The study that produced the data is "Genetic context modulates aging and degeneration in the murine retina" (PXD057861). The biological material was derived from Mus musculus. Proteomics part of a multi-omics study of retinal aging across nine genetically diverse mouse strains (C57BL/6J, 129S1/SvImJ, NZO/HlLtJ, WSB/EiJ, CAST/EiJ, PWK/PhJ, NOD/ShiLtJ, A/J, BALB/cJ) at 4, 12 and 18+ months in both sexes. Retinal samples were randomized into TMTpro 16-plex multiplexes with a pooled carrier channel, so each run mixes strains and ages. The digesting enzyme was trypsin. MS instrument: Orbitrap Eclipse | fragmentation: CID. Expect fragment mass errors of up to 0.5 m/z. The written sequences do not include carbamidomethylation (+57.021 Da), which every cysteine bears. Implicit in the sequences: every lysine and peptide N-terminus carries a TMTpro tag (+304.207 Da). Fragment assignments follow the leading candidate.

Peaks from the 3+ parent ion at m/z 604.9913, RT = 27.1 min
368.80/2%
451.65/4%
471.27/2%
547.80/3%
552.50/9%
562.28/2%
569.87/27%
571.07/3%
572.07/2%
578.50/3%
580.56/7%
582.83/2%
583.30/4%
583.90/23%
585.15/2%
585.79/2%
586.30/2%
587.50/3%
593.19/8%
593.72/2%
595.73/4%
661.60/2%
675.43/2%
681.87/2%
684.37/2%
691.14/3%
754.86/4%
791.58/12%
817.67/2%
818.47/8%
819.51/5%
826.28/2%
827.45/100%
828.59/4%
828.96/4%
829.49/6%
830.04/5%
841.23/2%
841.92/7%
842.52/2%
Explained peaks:
552.50,b8++
Leading candidate: RPSSGGEEEEK - high, 90%
Calculated mass: 1811.9511 Da
Precursor error: +0.6 ppm
Intensity explained: 3%
Cleavages seen: 1 of 10
Species: Mus musculus
Neutral mass: 1811.952 Da
Order taken from the database: R1-E8, E9-K11